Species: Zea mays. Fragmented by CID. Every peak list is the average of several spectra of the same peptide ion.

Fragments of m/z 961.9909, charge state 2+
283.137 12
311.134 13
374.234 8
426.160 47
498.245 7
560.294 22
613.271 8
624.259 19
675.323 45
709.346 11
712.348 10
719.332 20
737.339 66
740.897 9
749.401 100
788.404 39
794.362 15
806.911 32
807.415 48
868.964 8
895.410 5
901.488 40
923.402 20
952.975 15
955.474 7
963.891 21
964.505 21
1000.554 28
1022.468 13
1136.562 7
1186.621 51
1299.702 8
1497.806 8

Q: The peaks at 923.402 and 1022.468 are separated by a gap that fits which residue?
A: The interval measures 99.066 and matches valine (V), residue mass 99.068.

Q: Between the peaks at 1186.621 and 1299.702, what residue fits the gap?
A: For a gap of 113.081, the match is leucine or isoleucine (L/I), with residue mass 113.084.

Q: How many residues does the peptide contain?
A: The peptide is 17 residues long.

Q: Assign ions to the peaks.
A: 283.14 [a(2)+]; 311.13 [b(2)+]; 374.23 [y(3)+]; 426.16 [b(3)+]; 498.25 [internal PTLGE]; 560.29 [y(5)+]; 624.26 [b(5)+]; 675.32 [y(6)+]; 709.35 [a(6)+]; 719.33 [b(6)-H2O+]; 737.34 [b(6)+]; 749.40 [y(14)++]; 788.40 [y(7)+]; 794.36 [b(7)+]; 806.91 [y(15)++]; 807.42 [y(15)++ iso1]; 895.41 [a(8)+]; 901.49 [y(8)+]; 923.40 [b(8)+]; 952.98 [precursor-H2O++]; 1000.55 [y(9)+]; 1022.47 [b(9)+]; 1186.62 [y(11)+]; 1299.70 [y(12)+]; 1497.81 [y(14)+]

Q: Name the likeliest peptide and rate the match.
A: FYDPTLGEVLLDGENIK - 0.99

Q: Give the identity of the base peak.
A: That peak, m/z 749.401, is y(14)++: the last 14 residues (PTLGEVLLDGENIK), charge 2+.

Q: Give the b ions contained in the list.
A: b2, b3, b5, b6, b7, b8 and b9.